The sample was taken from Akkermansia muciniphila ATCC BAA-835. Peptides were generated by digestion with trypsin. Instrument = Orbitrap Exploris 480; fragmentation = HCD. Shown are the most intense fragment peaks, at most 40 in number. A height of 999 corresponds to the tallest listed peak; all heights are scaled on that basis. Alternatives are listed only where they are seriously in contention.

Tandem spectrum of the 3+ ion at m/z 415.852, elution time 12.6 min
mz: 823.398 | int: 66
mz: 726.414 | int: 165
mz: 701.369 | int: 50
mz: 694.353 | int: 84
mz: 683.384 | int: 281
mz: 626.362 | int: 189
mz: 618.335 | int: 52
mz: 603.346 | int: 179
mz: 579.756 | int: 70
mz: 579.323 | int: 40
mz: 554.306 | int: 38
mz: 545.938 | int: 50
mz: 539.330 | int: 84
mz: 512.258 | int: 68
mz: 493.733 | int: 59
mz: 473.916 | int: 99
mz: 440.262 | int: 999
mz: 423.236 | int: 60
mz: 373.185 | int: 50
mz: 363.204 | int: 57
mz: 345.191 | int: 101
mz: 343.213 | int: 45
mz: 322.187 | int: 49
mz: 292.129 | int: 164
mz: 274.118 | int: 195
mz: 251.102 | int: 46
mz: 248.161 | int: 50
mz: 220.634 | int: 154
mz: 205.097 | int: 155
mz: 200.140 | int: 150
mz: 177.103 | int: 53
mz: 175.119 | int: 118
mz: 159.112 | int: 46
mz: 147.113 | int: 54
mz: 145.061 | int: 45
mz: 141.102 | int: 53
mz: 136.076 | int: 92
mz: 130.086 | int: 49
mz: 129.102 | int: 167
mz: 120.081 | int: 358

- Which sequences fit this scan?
  SGDYEDKEFR [secure]

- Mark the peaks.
  120.081 [imm. F], 136.076 [imm. Y], 145.061 [b2], 175.119 [y1], 322.187 [y2], 493.733 [y7++], 579.323 [y4], 579.756 [y9++], 694.353 [y5], 823.398 [y6]
Probably mixed in: FGSVPPAR, charge 2, m/z 415.73; its peaks: 205.097 [b2], 292.129 [b3], 440.262 [y4], 539.330 [y5], 626.362 [y6], 683.384 [y7]